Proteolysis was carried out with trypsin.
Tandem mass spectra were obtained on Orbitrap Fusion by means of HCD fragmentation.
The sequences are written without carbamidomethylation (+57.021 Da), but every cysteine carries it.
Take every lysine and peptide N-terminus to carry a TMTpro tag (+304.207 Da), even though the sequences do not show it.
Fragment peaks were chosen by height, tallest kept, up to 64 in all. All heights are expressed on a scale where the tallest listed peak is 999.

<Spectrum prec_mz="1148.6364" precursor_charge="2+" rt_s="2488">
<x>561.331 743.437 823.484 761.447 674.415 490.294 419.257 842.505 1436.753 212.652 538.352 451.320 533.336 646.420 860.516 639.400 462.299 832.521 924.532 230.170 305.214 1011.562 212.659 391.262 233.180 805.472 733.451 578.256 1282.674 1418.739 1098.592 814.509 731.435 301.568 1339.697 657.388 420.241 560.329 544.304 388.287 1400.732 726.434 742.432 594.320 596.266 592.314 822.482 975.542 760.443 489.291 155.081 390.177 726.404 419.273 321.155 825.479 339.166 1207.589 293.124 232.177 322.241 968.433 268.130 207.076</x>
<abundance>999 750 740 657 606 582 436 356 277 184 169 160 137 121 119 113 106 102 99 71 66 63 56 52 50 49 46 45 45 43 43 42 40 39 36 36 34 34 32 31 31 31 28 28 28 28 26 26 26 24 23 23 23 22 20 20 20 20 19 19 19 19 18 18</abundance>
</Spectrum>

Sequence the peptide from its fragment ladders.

Precursor: m/z 1148.6364; charge: 2+; neutral mass: 2295.258 Da.

Here is the y series, read from the C-terminus and starting from water plus a proton (19.018):
y1 451.320: +432.302 = K(+304.21)
y2 538.352: +87.032 = S
y3 639.400: +101.048 = T
y4 726.434: +87.034 = S
y5 823.484: +97.050 = P
y6 924.532: +101.048 = T
y7 1011.562: +87.030 = S
y8 1098.592: +87.030 = S
y10 1282.674: +184.082 = a gap that may be P + S (this step gives no order)
y11 1339.697: +57.023 = G
y12 1436.753: +97.056 = P
Remaining mass between the last y ion and MH+: 859.51 = residues not identified by this step

b series from the N-terminal end, starting value H+ (1.007):
b1 419.257: +418.250 = N with the terminal +304.21
b2 490.294: +71.037 = A
b3 561.331: +71.037 = A
b4 674.415: +113.084 = L/I
b5 761.447: +87.032 = S
b6 860.516: +99.069 = V

The steps fix NAALSVPG[gap 184.082]SSTPSTSK, where a mass stands for residues that they leave open. Mass does not tell L from I, so L stands for either.

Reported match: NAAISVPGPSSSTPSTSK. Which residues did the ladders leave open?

184.082: PS, 184.085 by calculation
The peptide's calculated mass is 2295.257 Da.

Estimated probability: 0.99
Fragment annotation: 451.320: y1, 538.352: y2, 639.400: y3, 726.434: y4, 823.484: y5, 924.532: y6, 1011.562: y7, 1098.592: y8, 1282.674: y10, 1339.697: y11, 1436.753: y12, 419.257: b1, 490.294: b2, 561.331: b3, 674.415: b4, 761.447: b5, 860.516: b6, 805.472: y5-H2O, 1418.739: y12-H2O, 544.304: b3-NH3, 657.388: b4-NH3, 743.437: b5-H2O, 842.505: b6-H2O, 391.262: a1, 462.299: a2, 533.336: a3, 646.420: a4, 733.451: a5, 832.521: a6, 155.081: internal PG, 339.166: internal PGPS, 305.214: intact tag